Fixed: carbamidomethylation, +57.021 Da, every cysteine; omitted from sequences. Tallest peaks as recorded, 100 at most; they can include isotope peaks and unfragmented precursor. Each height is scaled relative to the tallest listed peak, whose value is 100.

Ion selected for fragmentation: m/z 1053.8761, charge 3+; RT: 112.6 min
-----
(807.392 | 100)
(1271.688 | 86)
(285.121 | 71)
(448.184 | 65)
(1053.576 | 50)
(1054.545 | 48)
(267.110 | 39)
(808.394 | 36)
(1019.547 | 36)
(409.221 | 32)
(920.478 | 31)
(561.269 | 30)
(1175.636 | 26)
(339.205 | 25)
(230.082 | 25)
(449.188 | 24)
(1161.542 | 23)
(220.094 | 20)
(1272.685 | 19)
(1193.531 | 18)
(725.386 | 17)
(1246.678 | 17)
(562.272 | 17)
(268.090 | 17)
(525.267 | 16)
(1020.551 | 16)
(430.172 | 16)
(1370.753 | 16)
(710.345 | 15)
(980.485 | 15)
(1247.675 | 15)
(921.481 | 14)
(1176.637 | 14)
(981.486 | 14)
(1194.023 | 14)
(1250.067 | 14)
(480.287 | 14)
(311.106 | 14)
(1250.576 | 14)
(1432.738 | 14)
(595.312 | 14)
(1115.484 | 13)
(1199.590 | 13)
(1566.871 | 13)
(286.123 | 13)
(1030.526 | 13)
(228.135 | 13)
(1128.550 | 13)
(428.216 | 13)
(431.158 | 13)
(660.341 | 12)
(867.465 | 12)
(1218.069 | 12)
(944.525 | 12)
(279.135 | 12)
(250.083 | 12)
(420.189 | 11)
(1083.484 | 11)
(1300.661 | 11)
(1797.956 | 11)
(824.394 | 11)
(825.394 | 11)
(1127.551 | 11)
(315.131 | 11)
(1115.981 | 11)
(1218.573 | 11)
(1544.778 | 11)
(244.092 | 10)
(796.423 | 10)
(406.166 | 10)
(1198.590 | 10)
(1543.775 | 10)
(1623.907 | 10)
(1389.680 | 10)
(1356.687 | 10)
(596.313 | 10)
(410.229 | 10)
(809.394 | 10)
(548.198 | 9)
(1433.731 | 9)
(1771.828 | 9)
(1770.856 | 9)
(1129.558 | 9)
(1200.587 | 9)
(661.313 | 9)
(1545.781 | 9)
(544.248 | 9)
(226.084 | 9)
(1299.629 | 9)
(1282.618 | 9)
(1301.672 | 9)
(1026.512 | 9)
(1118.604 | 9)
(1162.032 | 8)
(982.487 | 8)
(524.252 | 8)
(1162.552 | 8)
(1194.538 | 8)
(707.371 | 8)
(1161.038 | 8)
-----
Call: ALQDPTVAAYMVEPIQGEAGVVIPDDGYLK, 90%
Modified residues: none | Monoisotopic mass: 3158.5846 Da | Backbone bonds with an ion: 18 of 29 | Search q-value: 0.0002 | Species: Bombyx mori | Order taken from the database: L2-D4, T6-V7, M11-E13, P14-Q16, G17-E18, G27-K30
Fragment matches: y7+ 807.392 | y7+ iso1 808.394 | y9+ 1019.547 | y8+ 920.478 | y11+ 1175.636 | int PIQ 339.205 | b7+ 725.386 | y12+ 1246.678 | b5+ 525.267 | y9+ iso1 1020.551 | y6+ 710.345 | y12+ iso1 1247.675 | y8+ iso1 921.481 | y11+ iso1 1176.637 | y4+ 480.287 | y14+ 1432.738 | y5+ 595.312 | b10+ 1030.526 | int AGV 228.135 | b4+ 428.216 | b9+ 867.465 | int QGE 315.131 | y29++ 1544.778 | b8+ 796.423 | y15-NH3+ 1543.775 | b13+ 1389.680 | y5+ iso1 596.313 | y7+ iso2 809.394 | int PDDGY 548.198 | y14+ iso1 1433.731 | y10+ 1118.604 | b7-H2O+ 707.371
Likely interfering peptide: YM(ox)SSGPVVPMVWEGLNVVK [z=2] - b2+ 311.106 | y8+ 944.525 | y11+ 1271.688 | y12+ 1370.753 | y14+ 1566.871 | y15+ 1623.907 | y17+ 1797.956

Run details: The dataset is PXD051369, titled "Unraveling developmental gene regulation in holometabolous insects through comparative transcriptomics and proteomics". The sample under study is from Bombyx mori. Sample details: material: whole animal; time: pupa, day 3 post-pupation; stage: pupa. The enzyme used for digestion was trypsin. The peptide ions were fragmented by HCD; the mass spectrometer was Orbitrap Exploris 480.